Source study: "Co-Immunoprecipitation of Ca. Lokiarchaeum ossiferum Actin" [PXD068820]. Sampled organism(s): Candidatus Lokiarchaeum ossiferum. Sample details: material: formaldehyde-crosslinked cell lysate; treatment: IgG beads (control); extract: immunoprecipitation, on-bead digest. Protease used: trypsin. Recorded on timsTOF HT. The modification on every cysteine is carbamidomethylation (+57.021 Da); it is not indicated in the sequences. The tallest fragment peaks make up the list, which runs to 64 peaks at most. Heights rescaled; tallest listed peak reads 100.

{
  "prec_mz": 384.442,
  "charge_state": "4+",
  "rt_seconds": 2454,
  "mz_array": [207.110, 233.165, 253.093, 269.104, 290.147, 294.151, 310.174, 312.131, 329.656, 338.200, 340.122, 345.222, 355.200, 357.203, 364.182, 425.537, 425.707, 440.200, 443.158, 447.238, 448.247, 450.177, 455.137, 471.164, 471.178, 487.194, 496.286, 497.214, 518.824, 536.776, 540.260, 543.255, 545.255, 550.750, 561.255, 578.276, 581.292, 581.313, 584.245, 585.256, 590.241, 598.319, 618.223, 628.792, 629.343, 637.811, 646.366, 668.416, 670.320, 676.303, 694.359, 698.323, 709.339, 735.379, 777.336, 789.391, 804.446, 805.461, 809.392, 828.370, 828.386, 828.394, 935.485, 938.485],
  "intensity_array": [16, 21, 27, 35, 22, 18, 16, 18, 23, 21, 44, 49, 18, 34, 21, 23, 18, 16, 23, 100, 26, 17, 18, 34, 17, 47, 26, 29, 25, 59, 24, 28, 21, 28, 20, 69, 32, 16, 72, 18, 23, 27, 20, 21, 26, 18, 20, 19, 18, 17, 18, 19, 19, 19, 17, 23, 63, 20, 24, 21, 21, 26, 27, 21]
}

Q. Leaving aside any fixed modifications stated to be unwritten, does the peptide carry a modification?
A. No reportable modification.

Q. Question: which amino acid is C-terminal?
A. K, that is, lysine.

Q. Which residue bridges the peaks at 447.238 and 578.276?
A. They sit 131.038 apart, and that matches methionine (M) (residue mass 131.040).

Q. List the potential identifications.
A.
  IFSDHMLIMHYK | 0.99

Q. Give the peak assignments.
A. a2 = 233.17 | y2 = 310.17 | y10+++ = 425.54 | y3 = 447.24 | int SDHM = 471.16 | int FSDH = 487.19 | y8++ = 536.78 | int IMHY = 545.26 | y4-NH3 = 561.26 | y4 = 578.28 | y10-H2O++ = 628.79 | y10++ = 637.81 | y6 = 804.45 | y7 = 935.49

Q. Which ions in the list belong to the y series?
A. y2, y3, y4, y6, y7, y8 and y10.

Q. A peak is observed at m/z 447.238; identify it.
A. The m/z 447.238 peak is y3, meaning the last 3 residues (HYK), charge 1+.

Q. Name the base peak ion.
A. The peak at m/z 447.238 is assigned to y3, which represents the last 3 residues (HYK), charge 1+.

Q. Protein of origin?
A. Branched-chain-amino-acid aminotransferase (NEF87_001448, A0ABY6HNS4), residues 26 to 37.